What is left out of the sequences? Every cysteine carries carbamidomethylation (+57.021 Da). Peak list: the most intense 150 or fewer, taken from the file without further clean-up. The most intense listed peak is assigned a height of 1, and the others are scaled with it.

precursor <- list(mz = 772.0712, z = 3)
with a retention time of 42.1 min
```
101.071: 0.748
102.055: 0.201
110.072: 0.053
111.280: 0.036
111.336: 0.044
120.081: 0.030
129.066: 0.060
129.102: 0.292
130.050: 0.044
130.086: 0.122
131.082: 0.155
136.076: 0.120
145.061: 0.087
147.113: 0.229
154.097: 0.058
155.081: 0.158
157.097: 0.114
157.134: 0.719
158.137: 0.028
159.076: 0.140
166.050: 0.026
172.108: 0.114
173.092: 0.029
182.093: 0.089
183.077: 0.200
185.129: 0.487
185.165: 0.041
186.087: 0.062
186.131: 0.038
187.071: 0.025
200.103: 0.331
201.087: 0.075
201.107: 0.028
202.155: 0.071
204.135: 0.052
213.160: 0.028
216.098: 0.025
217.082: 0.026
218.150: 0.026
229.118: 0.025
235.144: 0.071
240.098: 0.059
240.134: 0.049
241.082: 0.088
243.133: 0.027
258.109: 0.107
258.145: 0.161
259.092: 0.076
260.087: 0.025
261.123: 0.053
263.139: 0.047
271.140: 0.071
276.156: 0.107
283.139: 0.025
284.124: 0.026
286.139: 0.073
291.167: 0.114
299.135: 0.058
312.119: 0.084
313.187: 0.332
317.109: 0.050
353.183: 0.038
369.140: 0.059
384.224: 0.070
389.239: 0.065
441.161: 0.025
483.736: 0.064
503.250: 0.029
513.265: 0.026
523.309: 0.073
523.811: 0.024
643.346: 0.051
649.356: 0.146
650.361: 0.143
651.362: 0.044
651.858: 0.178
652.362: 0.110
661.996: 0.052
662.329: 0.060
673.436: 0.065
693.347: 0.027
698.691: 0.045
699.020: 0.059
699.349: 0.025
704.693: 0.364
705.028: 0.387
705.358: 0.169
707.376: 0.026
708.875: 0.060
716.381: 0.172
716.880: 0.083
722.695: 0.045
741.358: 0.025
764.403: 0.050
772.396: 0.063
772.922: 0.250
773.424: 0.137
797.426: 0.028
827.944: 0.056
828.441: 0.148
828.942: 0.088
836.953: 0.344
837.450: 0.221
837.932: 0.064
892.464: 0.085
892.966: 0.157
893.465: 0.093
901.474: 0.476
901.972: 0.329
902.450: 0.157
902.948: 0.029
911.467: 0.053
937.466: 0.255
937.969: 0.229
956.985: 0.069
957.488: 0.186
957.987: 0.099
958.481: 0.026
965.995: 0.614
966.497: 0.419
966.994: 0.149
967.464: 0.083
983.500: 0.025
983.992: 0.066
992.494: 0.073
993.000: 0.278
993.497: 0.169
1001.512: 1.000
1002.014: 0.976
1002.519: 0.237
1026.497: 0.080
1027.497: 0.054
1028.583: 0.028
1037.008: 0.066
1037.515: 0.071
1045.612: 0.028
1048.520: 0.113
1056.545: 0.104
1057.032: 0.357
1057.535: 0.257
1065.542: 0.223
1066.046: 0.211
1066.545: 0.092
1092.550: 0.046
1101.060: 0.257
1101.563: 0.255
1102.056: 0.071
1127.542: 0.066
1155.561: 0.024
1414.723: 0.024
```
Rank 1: LAQAEEQLEQESRERILSGK [firm, 99%]
Chemical formula: C96H164N30O36 | Calculated mass: 2313.1925 Da | Error: -0.3 ppm | Bonds covered: 13 of 19 | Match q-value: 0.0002 | Source protein: Myosin-14 (Myh14, Q6URW6) | Residues: 1844-1863
Fragment assignments: 1001.512 = y17++; 1002.014 = y17++ M+1; 101.071 = Q immonium; 157.134 = a2; 965.995 = y16++; 185.129 = b2; 901.474 = y15++; 966.497 = y16++ M+1; 1057.032 = y18-NH3++; 836.953 = y14++; 313.187 = b3; 200.103 = int AQ; 901.972 = y15++ M+1; 129.102 = y1-H2O; 993.000 = y17-NH3++; 1057.535 = y18-NH3++ M+1; 1101.060 = y19++; 1101.563 = y19++ M+1; 1002.519 = y17++ M+2; 147.113 = y1; 1065.542 = y18++; 837.450 = y14++ M+1; 1066.046 = y18++ M+1; 102.055 = E immonium; 183.077 = int AE-H2O; 957.488 = y16-NH3++; 651.858 = y11++; 716.381 = y12++; 993.497 = y17-NH3++ M+1; 258.145 = int LSG; 892.966 = y15-NH3++; 966.994 = y16++ M+2; 828.441 = y14-NH3++; 130.086 = y1-NH3; 291.167 = y3; 172.108 = int AQ-CO; 652.362 = y11++ M+1; 258.109 = int EQ; 1056.545 = y18-H2O++; 957.987 = y16-NH3++ M+1; 893.465 = y15-NH3++ M+1; 1066.545 = y18++ M+2; 241.082 = int EE-H2O; 828.942 = y14-NH3++ M+1; 145.061 = int SG; 892.464 = y15-H2O++; 716.880 = y12++ M+1; 259.092 = int EE; 201.087 = int AE; 523.309 = y9++; 271.140 = int AQA; 1102.056 = y19++ M+2; 384.224 = b4; 956.985 = y16-H2O++; 673.436 = y6; 240.098 = int EQ-H2O; 827.944 = y14-H2O++; 204.135 = y2; 643.346 = y11-NH3++; 764.403 = y13-NH3++; 240.134 = int LSG-H2O; 1092.550 = y19-NH3++; 186.131 = b2 M+1; 173.092 = int AE-CO; 1028.583 = y9-NH3; 158.137 = a2 M+1; 201.107 = int AQ M+1; 1045.612 = y9; 243.133 = int LE; 513.265 = b5; 958.481 = y16-NH3++ M+2; 217.082 = int ES; 707.376 = y12-H2O++; 1414.723 = y12-NH3; 523.811 = y9++ M+1

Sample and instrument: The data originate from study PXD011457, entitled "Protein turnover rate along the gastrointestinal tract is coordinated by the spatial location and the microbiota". Source species: Mus musculus. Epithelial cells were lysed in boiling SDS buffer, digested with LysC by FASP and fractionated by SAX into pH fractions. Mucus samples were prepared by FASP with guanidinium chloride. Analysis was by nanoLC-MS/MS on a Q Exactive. Recorded for this sample: treatment: germ-free. Fragmentation: HCD.